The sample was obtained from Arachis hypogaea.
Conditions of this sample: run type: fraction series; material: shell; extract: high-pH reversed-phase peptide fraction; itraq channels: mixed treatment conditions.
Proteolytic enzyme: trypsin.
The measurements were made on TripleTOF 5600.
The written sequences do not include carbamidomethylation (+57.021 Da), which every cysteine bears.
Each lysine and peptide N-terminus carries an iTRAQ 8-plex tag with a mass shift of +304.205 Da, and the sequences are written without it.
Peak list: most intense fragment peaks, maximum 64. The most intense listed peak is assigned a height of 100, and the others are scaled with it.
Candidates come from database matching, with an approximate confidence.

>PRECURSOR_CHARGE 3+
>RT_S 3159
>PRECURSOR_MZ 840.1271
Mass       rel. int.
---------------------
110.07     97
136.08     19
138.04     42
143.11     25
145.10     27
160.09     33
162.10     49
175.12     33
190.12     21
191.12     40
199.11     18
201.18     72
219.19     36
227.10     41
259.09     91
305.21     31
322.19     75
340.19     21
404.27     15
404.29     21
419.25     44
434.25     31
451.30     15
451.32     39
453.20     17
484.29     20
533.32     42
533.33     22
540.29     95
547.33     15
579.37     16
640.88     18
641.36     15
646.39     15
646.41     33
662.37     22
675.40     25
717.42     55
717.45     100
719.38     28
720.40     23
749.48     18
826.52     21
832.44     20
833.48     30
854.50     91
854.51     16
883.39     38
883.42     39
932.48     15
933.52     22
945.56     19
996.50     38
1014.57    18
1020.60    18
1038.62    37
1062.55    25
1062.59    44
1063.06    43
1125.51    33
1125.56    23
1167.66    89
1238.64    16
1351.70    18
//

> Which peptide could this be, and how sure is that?
1) VEIAHIAELIELPMDHVER (confidence 0.99)

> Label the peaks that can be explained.
110.07 is imm(H); 175.12 is y1; 305.21 is intact tag; 322.19 is internal IAH; 404.29 is b1; 484.29 is b6(2+); 533.32 is b2; 540.29 is y4; 640.88 is b9(2+); 646.41 is b3; 717.45 is b4; 854.50 is b5; 883.42 is y7; 996.50 is y8; 1020.60 is b7-H2O; 1038.62 is b7; 1125.51 is y9; 1167.66 is b8; 1238.64 is y10; 1351.70 is y11

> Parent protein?
PCI domain-containing protein (Ahy_A10g048042, A0A445B439), residues 418 to 436 (shared; other genes: 1).

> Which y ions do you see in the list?
y1, y4, y7, y8, y9, y10 and y11.

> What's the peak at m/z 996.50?
Assignment for m/z 996.50: y8, i.e. the last 8 residues (LPMDHVER), charge 1+.

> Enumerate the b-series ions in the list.
b1, b2, b3, b4, b5, b6, b7, b8 and b9.